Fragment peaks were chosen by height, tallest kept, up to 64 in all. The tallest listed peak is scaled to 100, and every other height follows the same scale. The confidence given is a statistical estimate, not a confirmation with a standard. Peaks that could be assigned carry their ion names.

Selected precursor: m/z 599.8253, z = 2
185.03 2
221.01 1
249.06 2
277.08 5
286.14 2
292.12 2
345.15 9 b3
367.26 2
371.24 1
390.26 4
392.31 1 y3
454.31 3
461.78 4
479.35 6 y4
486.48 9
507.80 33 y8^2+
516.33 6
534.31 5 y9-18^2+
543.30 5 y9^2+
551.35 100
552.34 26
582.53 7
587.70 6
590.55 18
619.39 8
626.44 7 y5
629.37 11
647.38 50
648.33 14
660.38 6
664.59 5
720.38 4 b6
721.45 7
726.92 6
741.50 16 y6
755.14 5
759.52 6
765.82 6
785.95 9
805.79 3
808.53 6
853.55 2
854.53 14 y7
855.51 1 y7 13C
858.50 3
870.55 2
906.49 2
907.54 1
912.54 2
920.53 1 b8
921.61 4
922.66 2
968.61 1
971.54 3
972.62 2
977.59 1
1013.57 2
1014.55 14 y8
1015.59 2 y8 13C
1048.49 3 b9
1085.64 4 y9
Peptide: IAC(+57.02)LDFSLQK(+4.03) - 0.99
Explained intensity: 25%

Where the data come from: organism=Homo sapiens. Conditions of this sample: strain: Flp-In T-REx 293; material: cells; time: 3 h induction. Proteins were subjected to digestion with trypsin. Instrument for these spectra: LTQ Orbitrap Elite. Low-resolution MS/MS; allow 0.5 m/z on fragment masses.